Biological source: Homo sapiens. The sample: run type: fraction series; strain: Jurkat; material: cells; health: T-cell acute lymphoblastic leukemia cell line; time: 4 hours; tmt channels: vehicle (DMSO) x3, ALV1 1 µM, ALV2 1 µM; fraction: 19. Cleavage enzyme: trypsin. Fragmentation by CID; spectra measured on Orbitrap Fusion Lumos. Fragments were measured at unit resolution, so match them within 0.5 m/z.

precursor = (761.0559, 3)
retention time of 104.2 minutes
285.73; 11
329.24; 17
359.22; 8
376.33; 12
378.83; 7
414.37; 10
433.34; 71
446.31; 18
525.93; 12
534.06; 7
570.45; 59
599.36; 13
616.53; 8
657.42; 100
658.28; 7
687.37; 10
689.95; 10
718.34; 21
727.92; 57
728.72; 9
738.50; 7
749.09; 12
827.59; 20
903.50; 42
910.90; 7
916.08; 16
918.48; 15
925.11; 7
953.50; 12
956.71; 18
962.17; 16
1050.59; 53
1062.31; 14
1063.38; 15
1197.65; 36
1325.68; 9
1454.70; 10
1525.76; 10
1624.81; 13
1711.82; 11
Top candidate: [TMT6plex]-ESPGSSEFFQEAVSHGK[TMT6plex] - 99%
Modifications: a TMT 6/10/11-plex tag on the N-terminus and a TMT 6/10/11-plex tag on K17; Formula: C95[13C]8H155N23[15N]2O33; Calculated mass: 2280.1428 Da; Cleavages seen: 13 of 16; Protein: Mesoderm induction early response protein 1 (MIER1, Q8N108)
Fragment ions:
285.73: y3²⁺
329.24: y4²⁺
376.33: y1
378.83: y5²⁺
414.37: y6²⁺
433.34: y2
446.31: b2
525.93: b8²⁺
534.06: y8-H2O²⁺
570.45: y3
599.36: b9²⁺
616.53: y9²⁺
657.42: y4
658.28: y4 isotope
687.37: b5
689.95: y10²⁺
727.92: b11²⁺
738.50: y5-H2O
827.59: y6
903.50: b7
916.08: b15-H2O²⁺
918.48: y15²⁺
925.11: b15²⁺
956.71: y7
962.17: y16²⁺
1050.59: b8
1197.65: b9
1325.68: b10
1454.70: b11
1525.76: b12
1624.81: b13
1711.82: b14